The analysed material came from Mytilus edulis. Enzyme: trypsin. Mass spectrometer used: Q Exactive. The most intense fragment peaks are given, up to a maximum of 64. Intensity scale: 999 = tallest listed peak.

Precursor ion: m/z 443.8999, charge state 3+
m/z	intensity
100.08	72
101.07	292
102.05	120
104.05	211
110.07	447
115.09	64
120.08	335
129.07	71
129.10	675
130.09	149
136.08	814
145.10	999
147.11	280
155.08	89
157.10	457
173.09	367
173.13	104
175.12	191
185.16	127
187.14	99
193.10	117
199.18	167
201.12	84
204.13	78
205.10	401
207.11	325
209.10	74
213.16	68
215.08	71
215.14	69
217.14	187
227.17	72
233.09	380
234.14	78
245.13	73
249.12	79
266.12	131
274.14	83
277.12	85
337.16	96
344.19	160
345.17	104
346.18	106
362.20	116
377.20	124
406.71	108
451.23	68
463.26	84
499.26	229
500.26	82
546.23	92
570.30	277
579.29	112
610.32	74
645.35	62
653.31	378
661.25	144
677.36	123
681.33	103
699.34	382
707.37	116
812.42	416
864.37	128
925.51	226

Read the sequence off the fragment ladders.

Neutral mass 1328.678 Da (precursor m/z 443.8999, 3+).

y ladder, starting at 19.018 for water plus a proton, read from the C-terminus:
y1 147.11: +128.09 = K
y2 234.14: +87.03 = S
y3 362.20: +128.06 = Q
y4 499.26: +137.06 = H
y5 570.30: +71.04 = A
y6 699.34: +129.04 = E
y7 812.42: +113.08 = L/I
y8 925.51: +113.09 = L/I
Spacing between the final y ion and MH+: 404.18 = a stretch of undetermined residues

With a proton (1.007) as the starting point, the b ladder from the N-terminus reads:
b2 173.09: +172.08 = a gap (could be A + T, in either order)
b3 274.14: +101.05 = T

b 274.14 plus y 925.51 differs from the neutral mass plus two protons by 131.04 = M

That gives [172.08 Da]TMLLEAHQSK; these steps do not settle the rest. Any L could be I.

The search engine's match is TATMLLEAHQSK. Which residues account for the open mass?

TA accounts for the 172.08 gap (calc. 172.085).
Total: 1328.676 Da calculated, 1328.678 Da from the precursor.

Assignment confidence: near certain, 99%
Fragment annotation: 101.07 [immonium Q], 102.05 [immonium E], 104.05 [immonium M], 110.07 [immonium H], 129.10 [y1-H2O], 130.09 [y1-NH3], 145.10 [a2], 147.11 [y1], 155.08 [b2-H2O], 173.09 [b2], 234.14 [y2], 274.14 [b3], 337.16 [internal AHQ], 344.19 [y3-H2O], 345.17 [y3-NH3], 346.18 [internal TML], 362.20 [y3], 406.71 [y7++], 451.23 [internal LEAH], 499.26 [y4], 570.30 [y5], 681.33 [y6-H2O], 699.34 [y6], 812.42 [y7], 925.51 [y8]